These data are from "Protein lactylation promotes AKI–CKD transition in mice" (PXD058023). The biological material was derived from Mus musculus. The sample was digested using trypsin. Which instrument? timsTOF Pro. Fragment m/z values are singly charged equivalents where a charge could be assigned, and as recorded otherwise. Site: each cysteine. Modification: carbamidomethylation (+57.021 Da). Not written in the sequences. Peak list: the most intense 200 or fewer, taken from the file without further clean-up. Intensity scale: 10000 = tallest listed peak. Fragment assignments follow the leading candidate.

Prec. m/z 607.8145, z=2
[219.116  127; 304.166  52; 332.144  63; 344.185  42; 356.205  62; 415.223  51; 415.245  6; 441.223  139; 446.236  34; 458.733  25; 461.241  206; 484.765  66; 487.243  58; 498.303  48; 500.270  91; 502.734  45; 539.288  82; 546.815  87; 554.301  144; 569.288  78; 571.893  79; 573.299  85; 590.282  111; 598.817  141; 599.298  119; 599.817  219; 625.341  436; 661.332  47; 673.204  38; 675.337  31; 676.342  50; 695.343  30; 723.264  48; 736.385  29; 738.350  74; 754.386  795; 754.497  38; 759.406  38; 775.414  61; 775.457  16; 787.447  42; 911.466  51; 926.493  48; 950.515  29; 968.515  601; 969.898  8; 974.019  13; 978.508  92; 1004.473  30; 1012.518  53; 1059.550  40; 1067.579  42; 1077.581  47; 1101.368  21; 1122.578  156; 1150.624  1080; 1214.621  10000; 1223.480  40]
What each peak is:
219.116  a2
304.166  y2
441.223  y3
461.241  b3
484.765  y7^2
554.301  y4
590.282  b4
598.817  prec-H2O^2
599.298  prec-NH3^2
625.341  y5
661.332  b5
736.385  y6-H2O
754.386  y6
911.466  b7
950.515  y7-H2O
968.515  y7
1067.579  y8
1214.621  prec
First choice: M[Oxidation]VK[hydroxyisobutyryl]EALHER
Probability: 90%
Alternatives: none in contention
Theoretical neutral mass: 1213.6125 Da
Precursor error: +1.6 ppm
Cleavages seen: 7 of 8
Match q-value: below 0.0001
From protein: Glycerol-3-phosphate dehydrogenase, mitochondrial (Gpd2, Q64521)